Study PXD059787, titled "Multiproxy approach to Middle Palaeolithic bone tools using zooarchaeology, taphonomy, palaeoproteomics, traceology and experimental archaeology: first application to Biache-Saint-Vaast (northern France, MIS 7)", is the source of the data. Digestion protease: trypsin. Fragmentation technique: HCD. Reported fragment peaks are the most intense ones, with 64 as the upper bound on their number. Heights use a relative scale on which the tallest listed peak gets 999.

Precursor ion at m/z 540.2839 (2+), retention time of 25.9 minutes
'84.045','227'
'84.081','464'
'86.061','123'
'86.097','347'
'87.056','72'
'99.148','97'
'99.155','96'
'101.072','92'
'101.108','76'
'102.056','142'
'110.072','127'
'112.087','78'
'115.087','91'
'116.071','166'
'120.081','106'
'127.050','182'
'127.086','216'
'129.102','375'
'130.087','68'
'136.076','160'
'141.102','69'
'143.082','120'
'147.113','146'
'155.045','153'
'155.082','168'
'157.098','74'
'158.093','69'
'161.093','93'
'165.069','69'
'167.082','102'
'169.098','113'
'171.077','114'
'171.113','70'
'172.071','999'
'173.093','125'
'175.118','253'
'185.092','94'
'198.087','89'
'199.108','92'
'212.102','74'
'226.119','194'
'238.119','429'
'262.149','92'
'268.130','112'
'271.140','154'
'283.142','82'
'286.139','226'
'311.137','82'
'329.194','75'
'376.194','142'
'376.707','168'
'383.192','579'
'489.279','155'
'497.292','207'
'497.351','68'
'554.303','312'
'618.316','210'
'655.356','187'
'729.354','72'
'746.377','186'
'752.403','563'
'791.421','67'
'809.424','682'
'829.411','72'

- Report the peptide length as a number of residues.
  Length: 12 residues.

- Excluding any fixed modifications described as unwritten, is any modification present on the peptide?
  Modifications to report: none.

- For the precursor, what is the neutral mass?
  Subtract 1.00728 from the m/z and multiply the result by 2: 1078.553 Da.

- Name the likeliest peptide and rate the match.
  1. GNVGPTGPAGPR, 99%

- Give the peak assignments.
  b2 = 172.071 | y9 = 809.424 | y8 = 752.403 | y6 = 554.303 | y1 = 175.118 | internal-GPA = 226.119 | y7 = 655.356 | y8^2 = 376.707 | b3 = 271.140 | b2-17 = 155.045 | b4-17 = 311.137 | internal-GPAG = 283.142 | imm(R-17) = 112.087 | y3 = 329.194 | imm(N) = 87.056 | y1-17 = 158.093 | y9-18 = 791.421

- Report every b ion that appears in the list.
  b2 and b3.